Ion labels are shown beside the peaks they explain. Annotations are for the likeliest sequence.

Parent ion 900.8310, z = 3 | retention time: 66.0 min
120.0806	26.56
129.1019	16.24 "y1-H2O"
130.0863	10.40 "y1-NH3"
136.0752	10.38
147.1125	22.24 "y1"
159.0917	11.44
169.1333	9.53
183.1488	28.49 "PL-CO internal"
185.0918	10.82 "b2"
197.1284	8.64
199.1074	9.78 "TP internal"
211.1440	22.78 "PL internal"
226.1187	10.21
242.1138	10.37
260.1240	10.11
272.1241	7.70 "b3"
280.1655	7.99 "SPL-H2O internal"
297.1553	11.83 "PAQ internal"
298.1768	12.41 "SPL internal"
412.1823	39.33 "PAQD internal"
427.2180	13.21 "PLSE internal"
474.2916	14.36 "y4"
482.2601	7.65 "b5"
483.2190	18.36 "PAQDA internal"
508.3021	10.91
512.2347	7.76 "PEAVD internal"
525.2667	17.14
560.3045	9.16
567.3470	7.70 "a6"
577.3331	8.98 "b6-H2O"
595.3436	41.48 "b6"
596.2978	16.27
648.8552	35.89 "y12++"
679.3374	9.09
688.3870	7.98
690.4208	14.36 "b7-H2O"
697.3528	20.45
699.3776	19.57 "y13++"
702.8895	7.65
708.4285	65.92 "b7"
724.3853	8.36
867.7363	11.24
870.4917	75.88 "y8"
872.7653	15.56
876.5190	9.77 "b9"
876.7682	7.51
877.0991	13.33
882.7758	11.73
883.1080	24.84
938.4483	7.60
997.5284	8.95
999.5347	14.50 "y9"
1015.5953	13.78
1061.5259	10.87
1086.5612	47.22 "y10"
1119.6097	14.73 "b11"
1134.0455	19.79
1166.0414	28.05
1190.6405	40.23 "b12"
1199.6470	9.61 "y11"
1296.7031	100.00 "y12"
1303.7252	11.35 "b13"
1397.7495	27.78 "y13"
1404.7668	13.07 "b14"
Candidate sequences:
1) SPSPLLLPAQDAITPLSEPEAVDLVK (0.99)
Modified residues: none | Molecular formula: C122H202N28O40 | Calculated mass: 2699.4633 Da | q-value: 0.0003 | Observed mass: 2699.471 Da | Order taken from the database: S1-P2, P4-L5, P8-A9, Q10-D11, P19-V22, D23-V25

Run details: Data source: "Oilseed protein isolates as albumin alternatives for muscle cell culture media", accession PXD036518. Conditions of this sample: organism: Brassica napus; material: rapeseed protein isolate; extract: alkaline extraction, acid precipitation, soluble at pH 7.2, ultrafiltration 3 kDa. The protein sample was treated with trypsin for digestion. The fragmentation method was HCD, and the measurements were made on Orbitrap Exploris 480.